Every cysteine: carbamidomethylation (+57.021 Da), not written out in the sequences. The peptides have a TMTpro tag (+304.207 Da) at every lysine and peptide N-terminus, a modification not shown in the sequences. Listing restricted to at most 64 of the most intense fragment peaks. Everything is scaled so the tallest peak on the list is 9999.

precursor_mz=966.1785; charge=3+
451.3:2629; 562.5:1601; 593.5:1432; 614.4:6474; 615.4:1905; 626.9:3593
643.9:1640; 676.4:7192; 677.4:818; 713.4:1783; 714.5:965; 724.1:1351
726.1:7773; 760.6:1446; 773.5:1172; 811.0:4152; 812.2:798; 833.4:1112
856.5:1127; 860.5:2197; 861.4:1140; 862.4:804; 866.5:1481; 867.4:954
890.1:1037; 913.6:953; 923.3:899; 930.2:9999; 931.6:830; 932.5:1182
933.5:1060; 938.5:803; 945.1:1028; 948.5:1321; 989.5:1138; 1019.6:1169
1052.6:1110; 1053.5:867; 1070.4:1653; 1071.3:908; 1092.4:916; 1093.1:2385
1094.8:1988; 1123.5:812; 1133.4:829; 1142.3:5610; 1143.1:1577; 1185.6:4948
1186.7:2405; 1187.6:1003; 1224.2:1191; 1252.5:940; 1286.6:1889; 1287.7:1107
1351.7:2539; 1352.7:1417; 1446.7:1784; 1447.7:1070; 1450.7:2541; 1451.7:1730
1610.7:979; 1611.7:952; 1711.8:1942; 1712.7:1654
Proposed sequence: VNYNAWAEVVCTPVEFVYK
ID confidence: 0.99
Modified residues: only the fixed ones; Theoretical neutral mass: 2895.5126 Da; Backbone bonds with an ion: 13 of 18; Protein match: Synaptic vesicle membrane protein VAT-1 homolog-like (VAT1L, Q9HCJ6); Species: Homo sapiens; Precursor neutral mass: 2895.514 Da; Specificity: one end was not made by the enzyme
Peaks accounted for:
451.3  y1
593.5  y7²⁺
614.4  y2
615.4  y2 isotope
626.9  b8²⁺
643.9  y8²⁺
676.4  b9²⁺
713.4  y3
714.5  y3 isotope
724.1  y9²⁺
726.1  b10²⁺
773.5  y10²⁺
856.5  b12²⁺
860.5  y4
861.4  y4 isotope
866.5  b5
867.4  b5 isotope
923.3  y13²⁺
989.5  y5
1052.6  b6
1053.5  b6 isotope
1092.4  b16²⁺
1123.5  b7
1142.3  b17²⁺
1185.6  y7
1186.7  y7 isotope
1252.5  b8
1286.6  y8
1287.7  y8 isotope
1351.7  b9
1352.7  b9 isotope
1446.7  y9
1447.7  y9 isotope
1450.7  b10
1451.7  b10 isotope
1610.7  b11
1611.7  b11 isotope
1711.8  b12
1712.7  b12 isotope

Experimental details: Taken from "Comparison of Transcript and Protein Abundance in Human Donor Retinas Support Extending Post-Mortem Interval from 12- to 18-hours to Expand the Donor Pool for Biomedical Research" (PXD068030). Source organism: Homo sapiens. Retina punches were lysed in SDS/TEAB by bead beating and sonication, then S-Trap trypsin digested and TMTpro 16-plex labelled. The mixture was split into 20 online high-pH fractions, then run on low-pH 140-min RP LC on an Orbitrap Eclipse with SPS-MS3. Sample conditions: material: retina (macular punch inferior to fovea); mixed in multiplex: post-mortem interval 12 h and 18 h, 7 donors; fraction: high pH fraction 31% acetonitrile. Digestion enzyme: trypsin. Peptides were fragmented with CID and the spectra were recorded on Orbitrap Eclipse. Fragment masses are of low resolution, good to about 0.5 m/z.